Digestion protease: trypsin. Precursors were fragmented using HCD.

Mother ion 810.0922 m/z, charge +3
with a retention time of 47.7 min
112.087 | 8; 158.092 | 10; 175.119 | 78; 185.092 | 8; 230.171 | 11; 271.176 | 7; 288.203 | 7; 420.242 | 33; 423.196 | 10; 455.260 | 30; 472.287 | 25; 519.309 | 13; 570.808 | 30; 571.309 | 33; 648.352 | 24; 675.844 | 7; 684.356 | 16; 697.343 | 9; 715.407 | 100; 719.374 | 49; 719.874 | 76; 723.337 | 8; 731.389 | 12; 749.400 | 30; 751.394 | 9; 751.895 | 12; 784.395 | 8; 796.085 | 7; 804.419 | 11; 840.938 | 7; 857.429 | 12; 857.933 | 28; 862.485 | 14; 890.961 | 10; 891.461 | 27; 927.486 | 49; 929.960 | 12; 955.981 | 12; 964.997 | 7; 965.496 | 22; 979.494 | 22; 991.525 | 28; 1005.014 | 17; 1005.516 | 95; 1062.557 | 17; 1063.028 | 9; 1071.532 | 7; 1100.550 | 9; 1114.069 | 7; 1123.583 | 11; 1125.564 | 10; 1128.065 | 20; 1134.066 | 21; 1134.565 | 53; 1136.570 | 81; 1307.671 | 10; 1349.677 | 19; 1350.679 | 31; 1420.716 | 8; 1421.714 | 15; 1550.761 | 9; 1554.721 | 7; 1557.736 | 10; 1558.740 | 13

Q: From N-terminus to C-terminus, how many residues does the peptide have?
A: Residues: 20.

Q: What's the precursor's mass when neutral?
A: From (m/z − 1.00728) × 3 we get 2427.255 Da.

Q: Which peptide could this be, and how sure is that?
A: [+304.2071]-DVETLEAPEGRPDSGVPSLR
Confidence: 99%

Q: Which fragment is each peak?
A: 112.09 -> immonium R-NH3, 158.09 -> y1-NH3, 175.12 -> y1, 185.09 -> int PS, 271.18 -> y2-NH3, 288.20 -> y2, 420.24 -> b1, 455.26 -> y4-NH3, 472.29 -> y4, 519.31 -> b2, 570.81 -> y11^2+, 571.31 -> y11^2+ 13C, 648.35 -> b3, 715.41 -> y7, 719.37 -> y14^2+, 719.87 -> y14^2+ 13C, 731.39 -> b4-H2O, 749.40 -> b4, 751.39 -> b11^2+, 751.90 -> b11^2+ 13C, 804.42 -> p-NH3^3+, 857.43 -> b13^2+, 862.49 -> b5, 890.96 -> y17^2+, 927.49 -> y9, 991.53 -> b6, 1005.01 -> y19^2+, 1062.56 -> b7, 1123.58 -> y11-NH3, 1349.68 -> y13-NH3, 1420.72 -> y14-NH3

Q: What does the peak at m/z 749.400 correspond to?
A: The ion b4 accounts for m/z 749.400: the first 4 residues (DVET), charge 1+.

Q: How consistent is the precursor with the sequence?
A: Calculated m/z: 810.0928; error: -0.8 ppm.

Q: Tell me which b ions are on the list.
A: b1, b2, b3, b4, b5, b6, b7, b11 and b13.